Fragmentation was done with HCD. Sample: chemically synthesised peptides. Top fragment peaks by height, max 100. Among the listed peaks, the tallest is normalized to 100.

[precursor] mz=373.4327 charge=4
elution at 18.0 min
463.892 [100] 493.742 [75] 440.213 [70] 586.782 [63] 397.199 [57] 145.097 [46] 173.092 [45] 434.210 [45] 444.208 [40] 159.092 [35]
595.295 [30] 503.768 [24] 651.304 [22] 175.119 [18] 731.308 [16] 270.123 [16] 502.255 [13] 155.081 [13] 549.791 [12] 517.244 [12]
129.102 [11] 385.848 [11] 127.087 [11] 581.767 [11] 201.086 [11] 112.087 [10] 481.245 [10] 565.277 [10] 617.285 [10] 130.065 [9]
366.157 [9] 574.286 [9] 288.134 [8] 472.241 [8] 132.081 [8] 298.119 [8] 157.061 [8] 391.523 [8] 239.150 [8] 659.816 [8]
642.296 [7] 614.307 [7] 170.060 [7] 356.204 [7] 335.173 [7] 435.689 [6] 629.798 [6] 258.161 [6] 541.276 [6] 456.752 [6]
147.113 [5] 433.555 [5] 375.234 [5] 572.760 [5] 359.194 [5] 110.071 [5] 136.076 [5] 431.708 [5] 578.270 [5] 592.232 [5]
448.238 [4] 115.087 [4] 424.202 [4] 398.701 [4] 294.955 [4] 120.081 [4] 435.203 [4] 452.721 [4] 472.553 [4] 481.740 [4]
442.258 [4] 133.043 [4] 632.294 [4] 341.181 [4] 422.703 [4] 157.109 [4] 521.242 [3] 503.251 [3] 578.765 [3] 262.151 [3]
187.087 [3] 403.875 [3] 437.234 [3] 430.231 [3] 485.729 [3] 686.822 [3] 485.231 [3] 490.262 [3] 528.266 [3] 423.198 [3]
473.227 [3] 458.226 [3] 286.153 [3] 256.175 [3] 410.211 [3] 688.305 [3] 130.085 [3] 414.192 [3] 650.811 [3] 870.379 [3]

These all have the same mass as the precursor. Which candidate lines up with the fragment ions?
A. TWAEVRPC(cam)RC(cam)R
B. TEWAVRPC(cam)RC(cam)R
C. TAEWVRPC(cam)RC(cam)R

Best fit: C
The b and y ion matches total 6 for A, 5 for B and 10 for C.

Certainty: 99%
Peak identities:
175.119: y1
452.721: y6(2+)
502.255: y7(2+)
335.173: y7(3+)
595.295: y8(2+)
397.199: y8(3+)
659.816: y9(2+)
440.213: y9(3+)
463.892: y10(3+)
173.092: b2
157.109: y1-H2O
731.308: y5-NH3
366.157: y5-NH3(2+)
444.208: y6-NH3(2+)
493.742: y7-NH3(2+)
586.782: y8-NH3(2+)
650.811: y9-H2O(2+)
651.304: y9-NH3(2+)
686.822: y10-NH3(2+)
155.081: b2-H2O
145.097: a2
201.086: internal AE
256.175: internal VR
258.161: internal WV-CO
286.153: internal WV
414.192: internal RPC(cam)
442.258: internal WVR
112.087: imm R-NH3
133.043: imm C(cam)
159.092: imm W